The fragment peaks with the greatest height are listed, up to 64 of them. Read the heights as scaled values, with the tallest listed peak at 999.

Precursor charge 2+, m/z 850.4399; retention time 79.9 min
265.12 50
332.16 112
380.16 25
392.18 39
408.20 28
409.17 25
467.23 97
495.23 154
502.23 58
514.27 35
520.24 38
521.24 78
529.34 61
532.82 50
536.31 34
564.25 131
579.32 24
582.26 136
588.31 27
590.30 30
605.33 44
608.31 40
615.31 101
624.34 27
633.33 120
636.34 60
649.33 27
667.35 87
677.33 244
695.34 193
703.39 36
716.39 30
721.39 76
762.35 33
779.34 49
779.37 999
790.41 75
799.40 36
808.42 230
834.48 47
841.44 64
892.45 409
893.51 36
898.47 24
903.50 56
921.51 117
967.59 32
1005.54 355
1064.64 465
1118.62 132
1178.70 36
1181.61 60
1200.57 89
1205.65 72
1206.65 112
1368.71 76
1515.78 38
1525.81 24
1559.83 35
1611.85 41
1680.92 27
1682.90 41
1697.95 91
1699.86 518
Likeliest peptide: SPFYSILLPTYNER
Probability correct: 98%
Other contenders: none in contention
PTMs: none | Error: +2.1 ppm | Bonds covered: 7 of 13 | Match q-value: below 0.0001 | Measured neutral mass: 1698.865 Da
Fragment assignments:
* 265.12 = internal TY
* 332.16 = b3
* 467.23 = a4
* 495.23 = b4
* 564.25 = b5-H2O
* 582.26 = b5
* 608.31 = internal PFYSI
* 667.35 = a6
* 677.33 = b6-H2O
* 695.34 = b6
* 721.39 = internal PFYSIL
* 762.35 = y6-NH3
* 779.37 = y6
* 790.41 = b7-H2O
* 808.42 = b7
* 841.44 = precursor-H2O^2+
* 892.45 = y7
* 893.51 = a8
* 903.50 = b8-H2O
* 921.51 = b8
* 1005.54 = y8
* 1118.62 = y9
* 1205.65 = y10
* 1368.71 = y11
* 1515.78 = y12
* 1699.86 = precursor
Probably co-isolated: EYLNLPPEIVPATLK/2 at m/z 848.98, with b4 520.24, y5 529.34, b5 633.33, y9 967.59, y10 1064.64

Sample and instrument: Species: Adineta vaga. The digesting enzyme was trypsin. Mass spectrometer used: timsTOF Pro.